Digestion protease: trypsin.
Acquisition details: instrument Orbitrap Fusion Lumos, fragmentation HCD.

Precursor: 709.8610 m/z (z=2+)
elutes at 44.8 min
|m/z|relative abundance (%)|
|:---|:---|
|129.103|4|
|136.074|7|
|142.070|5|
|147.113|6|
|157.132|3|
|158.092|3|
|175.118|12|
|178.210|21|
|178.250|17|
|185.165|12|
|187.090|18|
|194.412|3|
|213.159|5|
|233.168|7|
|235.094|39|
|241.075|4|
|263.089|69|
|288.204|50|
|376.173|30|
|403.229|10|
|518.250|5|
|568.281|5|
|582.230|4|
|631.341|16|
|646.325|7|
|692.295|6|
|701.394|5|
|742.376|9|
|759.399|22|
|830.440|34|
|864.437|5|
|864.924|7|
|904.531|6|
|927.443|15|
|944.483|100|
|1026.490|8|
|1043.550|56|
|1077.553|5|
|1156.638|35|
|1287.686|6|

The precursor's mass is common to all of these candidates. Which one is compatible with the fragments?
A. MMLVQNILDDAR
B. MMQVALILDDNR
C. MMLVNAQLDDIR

C - MMLVNAQLDDIR. Count of matched b and y ions: 8 for A, 4 for B and 13 for C.

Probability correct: 99%
Fragment ions:
944.48 y8
263.09 b2
1043.55 y9
288.20 y2
235.09 a2
1156.64 y10
830.44 y7
376.17 b3
759.40 y6
631.34 y5
927.44 y8-17
175.12 y1
185.17 internal LV-28
403.23 y3
742.38 y6-17
1287.69 y11
213.16 internal LV
518.25 y4
158.09 y1-17